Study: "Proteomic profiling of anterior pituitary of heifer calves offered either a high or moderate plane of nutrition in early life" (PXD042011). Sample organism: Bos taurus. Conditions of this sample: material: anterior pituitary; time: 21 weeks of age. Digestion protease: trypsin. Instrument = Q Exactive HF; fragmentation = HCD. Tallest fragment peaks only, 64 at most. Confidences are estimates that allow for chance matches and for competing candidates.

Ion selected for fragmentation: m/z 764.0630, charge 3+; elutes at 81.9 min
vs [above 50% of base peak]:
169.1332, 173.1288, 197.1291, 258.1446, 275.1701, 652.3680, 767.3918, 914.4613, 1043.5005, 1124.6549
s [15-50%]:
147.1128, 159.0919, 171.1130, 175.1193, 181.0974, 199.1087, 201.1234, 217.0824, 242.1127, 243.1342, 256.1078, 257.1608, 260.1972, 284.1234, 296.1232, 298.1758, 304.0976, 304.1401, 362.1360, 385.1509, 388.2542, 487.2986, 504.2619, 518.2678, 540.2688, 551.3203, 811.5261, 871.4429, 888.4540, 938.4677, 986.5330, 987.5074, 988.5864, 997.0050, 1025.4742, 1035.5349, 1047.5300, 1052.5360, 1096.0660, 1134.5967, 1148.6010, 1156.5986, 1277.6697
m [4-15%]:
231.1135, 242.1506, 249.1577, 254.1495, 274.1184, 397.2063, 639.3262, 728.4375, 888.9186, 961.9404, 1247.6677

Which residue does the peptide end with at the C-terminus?
Lysine, symbol K.

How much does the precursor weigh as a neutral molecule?
The calculation (m/z − 1.00728) × 3 returns 2289.167 Da.

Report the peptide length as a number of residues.
19 residues in total.

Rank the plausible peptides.
VPTVSRPYSFIEFDTYIQK
Estimated probability: 99%
Competing matches: -

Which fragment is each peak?
147.1128 -> y1 | 169.1332 -> a2 | 171.1130 -> internal PT-CO | 173.1288 -> internal TV-CO | 181.0974 -> internal PT-H2O | 197.1291 -> b2 | 199.1087 -> internal PT | 201.1234 -> internal TV | 217.0824 -> internal DT | 242.1506 -> internal IQ | 243.1342 -> internal IE | 257.1608 -> y2-H2O | 258.1446 -> y2-NH3 | 275.1701 -> y2 | 298.1758 -> b3 | 388.2542 -> y3 | 551.3203 -> y4 | 652.3680 -> y5 | 767.3918 -> y6 | 914.4613 -> y7 | 938.4677 -> y15-H2O++ | 987.5074 -> b9 | 997.0050 -> y16++ | 1025.4742 -> y8-H2O | 1043.5005 -> y8 | 1047.5300 -> y17++ | 1096.0660 -> y18++ | 1134.5967 -> b10 | 1156.5986 -> y9 | 1247.6677 -> b11

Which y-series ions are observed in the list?
y1, y2, y3, y4, y5, y6, y7, y8, y9, y16, y17 and y18.

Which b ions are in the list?
b2, b3, b9, b10 and b11.

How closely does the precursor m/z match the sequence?
Calculation gives m/z 764.0633, hence an error of -0.4 ppm.